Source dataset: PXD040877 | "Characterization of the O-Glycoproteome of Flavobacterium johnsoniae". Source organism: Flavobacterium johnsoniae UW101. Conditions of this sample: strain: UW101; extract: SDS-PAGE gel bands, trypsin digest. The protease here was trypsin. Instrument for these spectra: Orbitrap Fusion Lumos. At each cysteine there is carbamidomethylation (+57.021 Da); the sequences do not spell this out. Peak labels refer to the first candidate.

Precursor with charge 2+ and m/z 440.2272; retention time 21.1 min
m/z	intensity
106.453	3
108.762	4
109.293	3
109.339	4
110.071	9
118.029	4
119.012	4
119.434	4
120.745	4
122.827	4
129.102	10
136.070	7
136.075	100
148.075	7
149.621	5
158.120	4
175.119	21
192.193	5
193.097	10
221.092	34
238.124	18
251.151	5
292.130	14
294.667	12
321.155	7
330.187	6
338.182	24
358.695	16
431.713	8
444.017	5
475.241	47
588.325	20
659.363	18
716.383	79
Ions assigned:
175.119  y1+ +R
338.182  y2+ +Y
475.241  y3+ +H
588.325  y4+ +L
294.667  y4++
659.363  y5+ +A
330.187  y5++
716.383  y6+ +G
358.695  y6++
221.092  b2+ +YG
292.130  b3+ +A
321.155  y2-NH3+
193.097  a2+
431.713  precursor-NH3++
251.151  LH internal
110.071  immonium H
136.075  immonium Y
Peptide: YGALHYR 99%
Modifications: none
Molecular formula: C41H58N12O10
Calculated mass: 878.4399 Da
Mass error: -0.0 ppm
Explained intensity: 82%
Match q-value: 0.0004
Protein match: VWFA domain-containing protein (Fjoh_2058, A5FI82)
Species: Flavobacterium johnsoniae
Order not shown by the fragments: none